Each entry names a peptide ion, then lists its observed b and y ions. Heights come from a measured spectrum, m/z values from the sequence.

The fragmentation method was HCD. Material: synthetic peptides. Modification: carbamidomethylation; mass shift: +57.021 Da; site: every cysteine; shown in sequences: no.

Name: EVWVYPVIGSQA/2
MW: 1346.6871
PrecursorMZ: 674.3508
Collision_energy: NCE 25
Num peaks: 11
218.114 20 y2
362.167 21 y4
415.198 57 b3
475.251 36 y5
514.266 65 b4
671.372 100 y7
677.329 47 b5
834.436 50 y8
873.451 27 b7
933.504 13 y9
986.535 17 b8

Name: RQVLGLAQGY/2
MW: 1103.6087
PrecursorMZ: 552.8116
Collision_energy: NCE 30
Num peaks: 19
182.081 57 y1
239.103 75 y2
277.674 3 b5^2+
285.167 3 b2
334.216 12 b6^2+
367.161 16 y3
369.735 22 b7^2+
384.235 11 b3
433.764 4 b8^2+
438.198 7 y4
462.275 25 b9^2+
497.319 27 b4
554.341 34 b5
608.304 2 y6
667.425 100 b6
721.388 3 y7
738.462 97 b7
866.521 83 b8
923.542 28 b9

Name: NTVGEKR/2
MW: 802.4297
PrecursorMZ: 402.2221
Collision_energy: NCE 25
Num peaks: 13
175.119 12 y1
216.098 41 b2
245.143 2 y4^2+
294.677 24 y5^2+
303.214 24 y2
315.166 6 b3
345.201 31 y6^2+
372.188 2 b4
432.257 5 y3
489.278 100 y4
501.230 2 b5
588.346 97 y5
689.394 9 y6

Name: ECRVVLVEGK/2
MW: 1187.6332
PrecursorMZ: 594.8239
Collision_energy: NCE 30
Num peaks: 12
147.113 32 y1
204.134 100 y2
333.177 27 y3
432.245 11 y4
446.182 3 b3
530.303 35 y9^2+
545.329 10 y5
644.318 18 b5
757.403 34 b6
856.471 59 b7
985.514 81 b8
1042.535 22 b9